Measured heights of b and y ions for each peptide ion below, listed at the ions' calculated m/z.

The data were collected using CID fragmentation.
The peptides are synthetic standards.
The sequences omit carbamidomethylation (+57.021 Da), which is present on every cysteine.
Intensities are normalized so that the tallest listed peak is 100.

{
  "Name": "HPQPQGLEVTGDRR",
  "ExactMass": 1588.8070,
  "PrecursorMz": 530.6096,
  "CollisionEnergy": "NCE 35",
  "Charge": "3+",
  "msms": {"1259.60": [10, "b12"],"1227.64": [1, "y11"],"1144.57": [1, "b11"],"1130.59": [1, "y10"],"1002.53": [1, "y9"],"986.51": [1, "b9"],"945.51": [1, "y8"],"887.44": [3, "b8"],"832.43": [1, "y7"],"758.39": [1, "b7"],"726.88": [92, "y13^2"],"708.35": [3, "b13^2"],"703.38": [1, "y6"],"678.35": [22, "y12^2"],"645.31": [2, "b6"],"630.30": [1, "b12^2"],"614.33": [100, "y11^2"],"604.32": [2, "y5"],"588.29": [1, "b5"],"572.79": [1, "b11^2"],"565.80": [1, "y10^2"],"544.28": [1, "b10^2"],"503.27": [3, "y4"],"501.77": [1, "y9^2"],"473.26": [1, "y8^2"],"460.23": [1, "b4"],"446.25": [2, "y3"],"444.22": [2, "b8^2"],"416.72": [1, "y7^2"],"379.70": [1, "b7^2"],"363.18": [1, "b3"],"352.20": [8, "y6^2"],"331.22": [6, "y2"],"323.16": [1, "b6^2"],"302.66": [1, "y5^2"],"294.65": [1, "b5^2"],"252.14": [1, "y4^2"],"235.12": [13, "b2"],"230.62": [1, "b4^2"],"223.63": [1, "y3^2"],"182.09": [1, "b3^2"],"175.12": [2, "y1"],"166.11": [26, "y2^2"]}
}

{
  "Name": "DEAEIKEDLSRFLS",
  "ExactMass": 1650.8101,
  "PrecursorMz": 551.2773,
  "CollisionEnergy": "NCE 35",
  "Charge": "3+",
  "msms": {"1207.67": [1, "y10"],"1130.52": [1, "b10"],"1094.58": [1, "y9"],"1043.49": [1, "b9"],"966.49": [2, "y8"],"930.41": [6, "b8"],"837.45": [2, "y7"],"815.38": [2, "b7"],"773.89": [56, "b13^2"],"768.90": [1, "y13^2"],"722.42": [4, "y6"],"717.35": [26, "b12^2"],"704.38": [100, "y12^2"],"686.34": [5, "b6"],"668.86": [24, "y11^2"],"643.81": [6, "b11^2"],"609.34": [23, "y5"],"604.34": [20, "y10^2"],"565.76": [2, "b10^2"],"558.24": [5, "b5"],"547.80": [1, "y9^2"],"483.75": [3, "y8^2"],"465.71": [3, "b8^2"],"445.16": [9, "b4"],"419.23": [1, "y7^2"],"408.19": [2, "b7^2"],"366.20": [1, "y3"],"361.71": [2, "y6^2"],"343.67": [1, "b6^2"],"316.11": [7, "b3"],"305.17": [1, "y5^2"],"261.66": [1, "y4^2"],"245.08": [25, "b2"],"219.13": [2, "y2"]}
}

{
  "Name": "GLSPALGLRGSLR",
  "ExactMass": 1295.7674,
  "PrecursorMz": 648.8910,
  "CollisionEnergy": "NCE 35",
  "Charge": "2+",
  "msms": {"1126.67": [2, "y11"],"1122.66": [90, "b12"],"1039.64": [12, "y10"],"1009.58": [7, "b11"],"942.58": [4, "y9"],"922.55": [4, "b10"],"871.55": [5, "y8"],"865.53": [43, "b9"],"758.46": [15, "y7"],"709.42": [4, "b8"],"701.44": [2, "y6"],"620.38": [18, "y12^2"],"596.34": [6, "b7"],"588.36": [6, "y5"],"563.84": [69, "y11^2"],"561.84": [4, "b12^2"],"539.32": [14, "b6"],"520.32": [100, "y10^2"],"505.29": [2, "b11^2"],"471.80": [5, "y9^2"],"436.28": [12, "y8^2"],"433.27": [13, "b9^2"],"432.26": [63, "y4"],"426.23": [15, "b5"],"379.74": [6, "y7^2"],"375.24": [6, "y3"],"355.20": [2, "b4"],"351.22": [3, "y6^2"],"288.20": [6, "y2"],"258.14": [9, "b3"]}
}

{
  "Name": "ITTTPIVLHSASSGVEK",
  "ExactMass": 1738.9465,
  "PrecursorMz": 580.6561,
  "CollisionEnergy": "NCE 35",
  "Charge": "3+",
  "msms": {"1323.73": [1, "y13"],"1308.72": [1, "b13"],"1226.67": [1, "y12"],"1113.59": [1, "y11"],"1063.61": [2, "b10"],"1014.52": [1, "y10"],"976.58": [3, "b9"],"901.44": [1, "y9"],"839.52": [1, "b8"],"813.94": [24, "y16^2"],"797.43": [3, "b16^2"],"764.38": [100, "y8"],"763.41": [85, "y15^2"],"726.44": [1, "b7"],"712.89": [18, "y14^2"],"683.37": [1, "b14^2"],"677.35": [1, "y7"],"662.37": [32, "y13^2"],"654.86": [1, "b13^2"],"627.37": [1, "b6"],"613.84": [1, "y12^2"],"611.35": [1, "b12^2"],"606.31": [1, "y6"],"557.30": [2, "y11^2"],"532.31": [3, "b10^2"],"519.28": [1, "y5"],"514.29": [1, "b5"],"507.76": [1, "y10^2"],"488.79": [5, "b9^2"],"451.22": [2, "y9^2"],"432.25": [1, "y4"],"417.23": [3, "b4"],"375.22": [1, "y3"],"339.18": [1, "y7^2"],"316.19": [1, "b3"],"303.66": [1, "y6^2"],"276.16": [1, "y2"],"260.14": [1, "y5^2"],"215.14": [11, "b2"],"188.12": [1, "y3^2"]}
}

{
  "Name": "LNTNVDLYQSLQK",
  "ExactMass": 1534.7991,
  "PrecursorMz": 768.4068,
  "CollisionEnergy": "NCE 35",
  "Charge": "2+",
  "msms": {"1422.72": [1, "y12"],"1389.70": [8, "b12"],"1308.68": [19, "y11"],"1261.64": [4, "b11"],"1207.63": [12, "y10"],"1148.56": [3, "b10"],"1093.59": [18, "y9"],"1061.53": [12, "b9"],"994.52": [100, "y8"],"933.47": [10, "b8"],"879.49": [20, "y7"],"711.86": [4, "y12^2"],"657.32": [10, "b6"],"654.84": [12, "y11^2"],"604.32": [9, "y10^2"],"603.35": [35, "y5"],"542.29": [24, "b5"],"475.29": [36, "y4"],"443.22": [4, "b4"],"440.25": [1, "y7^2"],"388.26": [5, "y3"],"383.71": [1, "y6^2"],"329.18": [5, "b3"],"275.17": [5, "y2"],"228.13": [2, "b2"]}
}